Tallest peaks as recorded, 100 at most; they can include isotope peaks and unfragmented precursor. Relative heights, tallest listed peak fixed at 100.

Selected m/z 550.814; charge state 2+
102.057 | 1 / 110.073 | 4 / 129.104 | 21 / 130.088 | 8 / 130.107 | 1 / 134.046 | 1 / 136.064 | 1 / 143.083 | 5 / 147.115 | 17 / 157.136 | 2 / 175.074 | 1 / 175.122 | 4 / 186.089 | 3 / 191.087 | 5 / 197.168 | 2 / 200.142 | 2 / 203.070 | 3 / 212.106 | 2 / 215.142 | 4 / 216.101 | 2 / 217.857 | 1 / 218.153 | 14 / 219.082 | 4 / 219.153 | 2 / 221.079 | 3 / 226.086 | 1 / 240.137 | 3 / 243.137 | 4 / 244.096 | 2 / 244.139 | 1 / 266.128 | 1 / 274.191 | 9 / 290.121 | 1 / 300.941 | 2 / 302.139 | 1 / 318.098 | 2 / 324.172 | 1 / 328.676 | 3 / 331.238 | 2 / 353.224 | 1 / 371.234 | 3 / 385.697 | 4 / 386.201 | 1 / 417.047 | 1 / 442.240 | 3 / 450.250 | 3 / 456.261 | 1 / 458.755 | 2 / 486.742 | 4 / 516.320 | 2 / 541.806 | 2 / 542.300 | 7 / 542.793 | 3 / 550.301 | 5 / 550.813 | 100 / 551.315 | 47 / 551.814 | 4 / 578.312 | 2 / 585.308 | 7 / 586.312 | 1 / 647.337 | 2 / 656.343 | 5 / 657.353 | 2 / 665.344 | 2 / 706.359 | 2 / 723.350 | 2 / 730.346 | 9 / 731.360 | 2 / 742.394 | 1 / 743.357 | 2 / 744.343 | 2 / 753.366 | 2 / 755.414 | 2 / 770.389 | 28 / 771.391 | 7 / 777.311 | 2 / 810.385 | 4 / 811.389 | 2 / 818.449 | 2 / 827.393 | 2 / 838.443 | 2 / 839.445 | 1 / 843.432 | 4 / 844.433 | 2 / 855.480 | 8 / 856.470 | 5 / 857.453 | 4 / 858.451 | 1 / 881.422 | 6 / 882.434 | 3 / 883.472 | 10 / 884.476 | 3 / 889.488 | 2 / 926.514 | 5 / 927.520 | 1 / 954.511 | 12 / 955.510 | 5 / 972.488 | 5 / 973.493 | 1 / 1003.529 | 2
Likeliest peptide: RAEVEANLAK, probability 0.99
Modified residues: none; Intensity explained: 66%; Backbone bonds with an ion: 6 of 9; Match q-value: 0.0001; Measured neutral mass: 1099.613 Da
Peak assignments: 102.057 immonium E, 129.104 y_1-18, 130.088 y_1-17, 130.107 y_1-18+i, 147.115 y_1, 200.142 y_2-18, 218.153 y_2, 219.153 y_2+i, 328.676 b_6^2, 331.238 y_3, 385.697 b_7^2, 386.201 b_7^2+i, 442.240 b_8^2, 456.261 b_4, 516.320 y_5, 541.806 parent-18^2, 542.300 parent-17^2, 550.813 parent^2, 551.315 parent^2+i, 551.814 parent^2+2i, 585.308 b_5, 586.312 b_5+i, 656.343 b_6, 742.394 a_7, 753.366 b_7-17, 770.389 b_7, 771.391 b_7+i, 855.480 a_8, 883.472 b_8, 884.476 b_8+i, 926.514 a_9, 927.520 a_9+i, 954.511 b_9, 955.510 b_9+i

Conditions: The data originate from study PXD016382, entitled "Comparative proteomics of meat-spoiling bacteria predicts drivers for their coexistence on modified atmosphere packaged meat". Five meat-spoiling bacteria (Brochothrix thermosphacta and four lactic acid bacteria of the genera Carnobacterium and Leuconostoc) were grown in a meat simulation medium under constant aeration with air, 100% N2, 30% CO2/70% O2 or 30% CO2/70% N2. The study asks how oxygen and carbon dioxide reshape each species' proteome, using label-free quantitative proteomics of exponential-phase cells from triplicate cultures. Sample conditions: material: bacterial cells; medium: meat simulation medium; time: exponential growth phase. Proteins were cut into peptides with trypsin. Fragmentation by HCD; spectra measured on Q Exactive HF-X.